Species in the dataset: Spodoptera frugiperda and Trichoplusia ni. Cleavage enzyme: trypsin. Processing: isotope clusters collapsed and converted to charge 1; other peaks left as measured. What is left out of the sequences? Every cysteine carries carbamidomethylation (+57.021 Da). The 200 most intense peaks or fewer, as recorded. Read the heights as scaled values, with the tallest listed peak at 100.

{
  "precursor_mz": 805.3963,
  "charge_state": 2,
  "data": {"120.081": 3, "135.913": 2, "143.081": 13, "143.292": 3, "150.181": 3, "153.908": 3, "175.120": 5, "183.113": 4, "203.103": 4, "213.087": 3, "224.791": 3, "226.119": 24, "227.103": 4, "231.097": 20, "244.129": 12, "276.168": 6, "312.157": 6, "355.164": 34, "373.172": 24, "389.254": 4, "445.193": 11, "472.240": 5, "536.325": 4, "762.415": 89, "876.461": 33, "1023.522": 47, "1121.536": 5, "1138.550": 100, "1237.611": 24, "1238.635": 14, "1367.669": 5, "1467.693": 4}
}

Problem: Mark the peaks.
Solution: 120.08: imm F; 143.08: b1; 175.12: y1; 203.10: int. TE-CO; 213.09: int. TE-H2O; 226.12: b2-H2O; 227.10: int. PE; 231.10: int. TE; 244.13: b2; 276.17: y2; 355.16: b3-H2O; 373.17: b3; 389.25: y3; 445.19: int. TEVD; 472.24: b4; 536.33: y4; 762.42: y6; 876.46: y7; 1023.52: y8; 1121.54: y9-NH3; 1138.55: y9; 1237.61: y10; 1467.69: y12

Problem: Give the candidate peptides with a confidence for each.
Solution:
1) (carb)-VTEVDFNPEFITR (prob. 85%)
2) something unlisted (prob. 15%)

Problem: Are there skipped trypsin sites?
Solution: None.

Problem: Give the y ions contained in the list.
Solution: y1, y2, y3, y4, y6, y7, y8, y9, y10 and y12.